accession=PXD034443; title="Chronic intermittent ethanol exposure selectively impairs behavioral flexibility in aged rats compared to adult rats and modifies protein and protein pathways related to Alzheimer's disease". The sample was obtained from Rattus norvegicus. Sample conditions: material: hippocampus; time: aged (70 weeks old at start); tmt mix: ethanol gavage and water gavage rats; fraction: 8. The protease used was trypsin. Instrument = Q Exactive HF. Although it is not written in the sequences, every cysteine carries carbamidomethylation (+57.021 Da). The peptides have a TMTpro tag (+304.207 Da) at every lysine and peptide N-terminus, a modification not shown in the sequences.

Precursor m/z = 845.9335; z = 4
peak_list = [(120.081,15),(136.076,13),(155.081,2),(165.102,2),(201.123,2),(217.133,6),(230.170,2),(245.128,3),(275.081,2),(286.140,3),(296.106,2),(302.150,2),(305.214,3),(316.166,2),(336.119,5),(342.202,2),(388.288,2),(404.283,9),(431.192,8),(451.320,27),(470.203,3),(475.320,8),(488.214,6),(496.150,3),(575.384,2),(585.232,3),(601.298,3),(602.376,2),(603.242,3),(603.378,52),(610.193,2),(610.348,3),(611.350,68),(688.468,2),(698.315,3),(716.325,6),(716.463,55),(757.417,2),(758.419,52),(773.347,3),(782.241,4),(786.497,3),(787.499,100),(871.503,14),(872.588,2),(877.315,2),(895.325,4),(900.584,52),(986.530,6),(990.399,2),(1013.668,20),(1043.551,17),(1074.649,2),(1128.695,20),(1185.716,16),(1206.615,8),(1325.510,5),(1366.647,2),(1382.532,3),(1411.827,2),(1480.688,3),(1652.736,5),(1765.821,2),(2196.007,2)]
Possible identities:
* VAQLALLDGPFADLGDGGCYGDLFCK [0.99]
PTMs: only the fixed ones
Formula: C139[13C]14H236N32[15N]4O45S2
Calculated monoisotopic mass: 3379.7078 Da
Error: -0.9 ppm
Bond coverage: 20 of 25
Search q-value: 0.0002
Protein's organism: Rattus norvegicus
Neutral mass: 3379.705 Da
Order taken from the database: P10-D13, G15-D16
What each peak is: 120.081 = F immonium | 136.076 = Y immonium | 155.081 = internal-GP | 217.133 = internal-PF-28 | 245.128 = internal-PF | 275.081 = internal-GGC | 286.140 = internal-LDG | 302.150 = internal-GPF | 305.214 = cleaved tag | 316.166 = internal-PFA | 336.119 = internal-YGD | 342.202 = internal-LLD | 404.283 = b1 | 431.192 = internal-PFAD | 451.320 = y1 | 475.320 = b2 | 496.150 = internal-CYGD | 575.384 = a3 | 601.298 = internal-PFADLG | 603.378 = b3 | 611.350 = y2 | 688.468 = a4 | 716.463 = b4 | 758.419 = y3 | 787.499 = b5 | 871.503 = y4 | 872.588 = a6 | 900.584 = b6 | 986.530 = y5 | 1013.668 = b7 | 1043.551 = y6 | 1128.695 = b8 | 1185.716 = b9 | 1206.615 = y7 | 1366.647 = y8 | 1411.827 = b11-18 | 1480.688 = y10 | 1652.736 = y12 | 1765.821 = y13 | 2196.007 = y17